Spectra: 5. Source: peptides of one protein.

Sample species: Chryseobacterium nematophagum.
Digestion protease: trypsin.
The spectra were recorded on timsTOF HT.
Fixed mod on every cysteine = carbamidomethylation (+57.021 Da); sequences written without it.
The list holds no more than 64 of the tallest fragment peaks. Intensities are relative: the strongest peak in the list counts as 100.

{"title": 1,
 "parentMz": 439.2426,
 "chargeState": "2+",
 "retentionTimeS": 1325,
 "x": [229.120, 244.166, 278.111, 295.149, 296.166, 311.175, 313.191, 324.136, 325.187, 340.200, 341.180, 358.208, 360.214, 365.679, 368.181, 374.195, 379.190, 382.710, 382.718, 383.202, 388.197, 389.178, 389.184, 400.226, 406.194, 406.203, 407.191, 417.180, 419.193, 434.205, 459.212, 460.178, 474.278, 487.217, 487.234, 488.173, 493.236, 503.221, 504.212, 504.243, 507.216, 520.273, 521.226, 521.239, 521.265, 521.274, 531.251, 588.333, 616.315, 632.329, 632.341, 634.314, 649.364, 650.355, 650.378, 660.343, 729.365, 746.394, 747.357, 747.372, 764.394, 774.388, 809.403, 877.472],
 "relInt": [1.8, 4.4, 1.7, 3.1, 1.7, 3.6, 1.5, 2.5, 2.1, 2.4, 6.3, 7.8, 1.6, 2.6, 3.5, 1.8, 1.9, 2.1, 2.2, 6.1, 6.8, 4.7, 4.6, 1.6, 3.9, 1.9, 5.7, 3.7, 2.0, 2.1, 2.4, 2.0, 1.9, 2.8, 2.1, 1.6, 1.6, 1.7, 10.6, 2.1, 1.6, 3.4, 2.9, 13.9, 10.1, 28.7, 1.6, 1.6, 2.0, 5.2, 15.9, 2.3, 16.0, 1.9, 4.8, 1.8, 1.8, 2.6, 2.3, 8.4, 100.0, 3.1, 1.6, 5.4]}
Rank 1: IDKYNPK, probability 98%
Interpreted peaks: 764.39 (y6) | 521.27 (y4) | 649.36 (y5) | 632.34 (y5-NH3) | 521.24 (DKYN internal) | 747.37 (y6-NH3) | 358.21 (y3) | 341.18 (y3-NH3) | 407.19 (DKY internal) | 877.47 (p) | 244.17 (y2) | 520.27 (b4) | 746.39 (y6-H2O) | 340.20 (y3-H2O) | 634.31 (b5) | 325.19 (y5++) | 504.24 (y4-NH3) | 616.32 (b5-H2O) | 229.12 (b2) | 278.11 (YN internal)

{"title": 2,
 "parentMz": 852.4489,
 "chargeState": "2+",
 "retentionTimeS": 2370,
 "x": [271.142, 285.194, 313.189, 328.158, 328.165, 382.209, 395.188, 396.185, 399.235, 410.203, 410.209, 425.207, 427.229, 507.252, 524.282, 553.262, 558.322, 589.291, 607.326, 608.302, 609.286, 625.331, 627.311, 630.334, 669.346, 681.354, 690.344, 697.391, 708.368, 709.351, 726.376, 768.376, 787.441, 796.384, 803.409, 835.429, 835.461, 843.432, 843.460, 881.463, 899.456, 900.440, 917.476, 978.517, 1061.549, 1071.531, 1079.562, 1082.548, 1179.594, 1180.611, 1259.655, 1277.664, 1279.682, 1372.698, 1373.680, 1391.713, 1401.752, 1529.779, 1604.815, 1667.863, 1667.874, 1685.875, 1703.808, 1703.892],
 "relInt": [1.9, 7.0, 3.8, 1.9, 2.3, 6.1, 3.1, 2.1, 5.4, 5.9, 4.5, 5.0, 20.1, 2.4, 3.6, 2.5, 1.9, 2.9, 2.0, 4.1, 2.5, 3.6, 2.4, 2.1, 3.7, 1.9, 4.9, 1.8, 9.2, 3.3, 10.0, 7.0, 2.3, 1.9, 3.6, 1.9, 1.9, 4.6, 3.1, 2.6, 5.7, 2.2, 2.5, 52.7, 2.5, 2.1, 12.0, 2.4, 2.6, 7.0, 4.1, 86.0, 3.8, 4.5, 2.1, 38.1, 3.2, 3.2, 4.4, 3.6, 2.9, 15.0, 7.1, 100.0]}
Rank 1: VGGVNPTTPIQ[Deamidated]TIDYK, probability 95%
Interpreted peaks: 1703.89 (p) | 1277.66 (y11) | 978.52 (y8) | 1391.71 (y12) | 427.23 (b5) | 1079.56 (y9) | 726.38 (b8) | 708.37 (b8-H2O) | 768.38 (y6) | 285.19 (a4) | 1180.61 (y10) | 410.20 (b5-NH3) | 399.24 (a5) | 425.21 (y3) | 843.43 (p-H2O++) | 1604.82 (y15) | 608.30 (b7-NH3) | 1259.66 (y11-H2O) | 313.19 (b4) | 1279.68 (b13) | 669.35 (PIQ[Deamidated]TID internal) | 625.33 (b7) | 524.28 (b6) | 709.35 (b8-NH3) | 1529.78 (y14-H2O) | 881.46 (y7) | 1061.55 (y9-H2O) | 507.25 (b6-NH3) | 630.33 (y11-H2O++) | 607.33 (b7-H2O) | 271.14 (GVN internal)

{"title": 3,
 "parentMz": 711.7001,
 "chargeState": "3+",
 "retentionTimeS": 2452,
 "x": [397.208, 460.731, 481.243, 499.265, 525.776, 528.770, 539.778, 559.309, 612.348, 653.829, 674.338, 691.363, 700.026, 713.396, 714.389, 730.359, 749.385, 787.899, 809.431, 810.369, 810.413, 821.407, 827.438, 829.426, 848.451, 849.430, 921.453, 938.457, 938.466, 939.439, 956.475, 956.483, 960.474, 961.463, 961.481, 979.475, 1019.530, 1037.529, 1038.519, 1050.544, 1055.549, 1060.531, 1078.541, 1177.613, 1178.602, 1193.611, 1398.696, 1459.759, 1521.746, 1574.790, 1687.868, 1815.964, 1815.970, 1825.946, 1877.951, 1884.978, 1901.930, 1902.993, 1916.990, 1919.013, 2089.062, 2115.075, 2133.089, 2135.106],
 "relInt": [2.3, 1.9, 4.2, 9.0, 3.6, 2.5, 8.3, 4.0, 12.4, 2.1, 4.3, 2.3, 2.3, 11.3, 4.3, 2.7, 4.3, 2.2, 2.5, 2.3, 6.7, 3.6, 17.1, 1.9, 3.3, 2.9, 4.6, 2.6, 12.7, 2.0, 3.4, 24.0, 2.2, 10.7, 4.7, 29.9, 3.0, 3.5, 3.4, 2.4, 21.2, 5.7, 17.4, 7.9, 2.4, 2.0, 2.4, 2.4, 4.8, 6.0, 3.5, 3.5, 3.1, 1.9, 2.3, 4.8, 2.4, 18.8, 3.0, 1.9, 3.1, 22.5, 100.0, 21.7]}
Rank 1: TESKLDFTGVVQ[Deamidated]NTITNHK, probability 99%
Interpreted peaks: 2133.09 (p) | 979.48 (b9) | 956.48 (y8) | 1055.55 (y9) | 1902.99 (y17) | 1078.54 (b10) | 827.44 (y7) | 938.47 (y8-H2O) | 612.35 (y5) | 713.40 (y6) | 961.46 (b9-H2O) | 499.27 (y4) | 539.78 (b10++) | 1177.61 (b11) | 810.41 (y7-NH3) | 1574.79 (y14) | 1060.53 (b10-H2O) | 1884.98 (y17-H2O) | 1521.75 (b14) | 674.34 (b6) | 559.31 (b5) | 821.41 (b7) | 1815.96 (y16) | 1037.53 (y9-H2O) | 1687.87 (y15) | 1038.52 (y9-NH3) | 809.43 (y7-H2O) | 1459.76 (y13) | 1050.54 (a10) | 787.90 (y14++) | 653.83 (b12++)

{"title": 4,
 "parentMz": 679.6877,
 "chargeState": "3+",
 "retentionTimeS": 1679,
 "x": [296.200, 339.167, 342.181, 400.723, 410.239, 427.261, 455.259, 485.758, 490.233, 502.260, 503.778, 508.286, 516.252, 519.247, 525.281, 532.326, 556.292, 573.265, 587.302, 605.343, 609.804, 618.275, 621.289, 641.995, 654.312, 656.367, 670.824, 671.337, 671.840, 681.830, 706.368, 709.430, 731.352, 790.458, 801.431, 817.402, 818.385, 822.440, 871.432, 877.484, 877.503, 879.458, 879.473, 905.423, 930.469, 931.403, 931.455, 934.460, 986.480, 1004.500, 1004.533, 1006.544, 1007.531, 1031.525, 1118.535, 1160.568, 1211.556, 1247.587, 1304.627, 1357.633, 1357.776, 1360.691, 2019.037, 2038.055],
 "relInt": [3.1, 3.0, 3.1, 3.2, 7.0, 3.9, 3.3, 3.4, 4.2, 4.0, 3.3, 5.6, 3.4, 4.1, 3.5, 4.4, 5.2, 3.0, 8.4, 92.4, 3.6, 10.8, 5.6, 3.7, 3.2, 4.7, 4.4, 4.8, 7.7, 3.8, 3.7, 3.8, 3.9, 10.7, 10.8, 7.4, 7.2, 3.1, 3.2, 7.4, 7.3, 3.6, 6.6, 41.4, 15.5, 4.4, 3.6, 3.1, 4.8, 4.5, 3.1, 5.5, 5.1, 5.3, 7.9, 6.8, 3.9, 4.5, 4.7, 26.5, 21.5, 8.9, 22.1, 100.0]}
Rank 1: IYRVPGDQ[Deamidated]TESGKPYIGR, probability 99%
Interpreted peaks: 605.34 (y5) | 930.47 (b8) | 801.43 (b7) | 790.46 (y7) | 877.48 (y8) | 1160.57 (b10) | 508.29 (y4) | 1006.54 (y9) | 1031.53 (b9) | 1304.63 (b12) | 1247.59 (b11) | 532.33 (b4) | 642.00 (y17+++) | 609.80 (y11-H2O++) | 516.25 (b9++) | 503.78 (y9++)

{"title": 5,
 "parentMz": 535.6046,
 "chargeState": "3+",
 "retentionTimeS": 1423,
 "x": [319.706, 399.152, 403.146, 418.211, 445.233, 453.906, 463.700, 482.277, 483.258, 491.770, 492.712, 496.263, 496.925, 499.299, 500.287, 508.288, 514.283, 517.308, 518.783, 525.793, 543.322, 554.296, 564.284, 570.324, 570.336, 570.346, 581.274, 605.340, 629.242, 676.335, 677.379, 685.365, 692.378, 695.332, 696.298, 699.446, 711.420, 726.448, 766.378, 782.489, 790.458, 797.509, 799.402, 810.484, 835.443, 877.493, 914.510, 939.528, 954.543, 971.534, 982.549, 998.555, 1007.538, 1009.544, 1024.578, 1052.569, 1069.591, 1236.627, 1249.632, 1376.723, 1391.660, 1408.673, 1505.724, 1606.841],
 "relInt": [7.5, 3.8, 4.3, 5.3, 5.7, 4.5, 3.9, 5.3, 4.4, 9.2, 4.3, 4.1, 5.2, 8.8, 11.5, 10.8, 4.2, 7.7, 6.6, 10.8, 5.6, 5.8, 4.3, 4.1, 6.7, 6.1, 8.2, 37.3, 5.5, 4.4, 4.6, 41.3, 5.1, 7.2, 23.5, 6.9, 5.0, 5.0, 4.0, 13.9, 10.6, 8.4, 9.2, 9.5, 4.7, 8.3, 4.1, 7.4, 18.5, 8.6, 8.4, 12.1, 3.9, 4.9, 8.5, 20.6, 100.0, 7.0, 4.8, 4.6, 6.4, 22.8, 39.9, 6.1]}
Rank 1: VPGDQ[Deamidated]TESGKPYIGR, probability 95%
Interpreted peaks: 1505.72 (y14) | 605.34 (y5) | 1408.67 (y13) | 508.29 (y4) | 790.46 (y7) | 877.49 (y8) | 1236.63 (y11) | 1391.66 (y13-NH3) | 554.30 (y10++) | 629.24 (PGDQ[Deamidated]TE internal) | 676.34 (y12++) | 403.15 (GDQ[Deamidated]T internal) | 399.15 (PGDQ[Deamidated] internal)

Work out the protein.
RHS repeat-associated core domain-containing protein (D1632_15395, A0A3M7L9P9).

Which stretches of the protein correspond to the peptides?
TESKLDFTGVVQNTITNHK (456-474), VGGVNPTTPIQTIDYK (527-542), IYRVPGDQTESGKPYIGR (1001-1018), VPGDQTESGKPYIGR (1004-1018), IDKYNPK (1044-1050).

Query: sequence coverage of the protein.
5% coverage, from 60 of 1097 residues.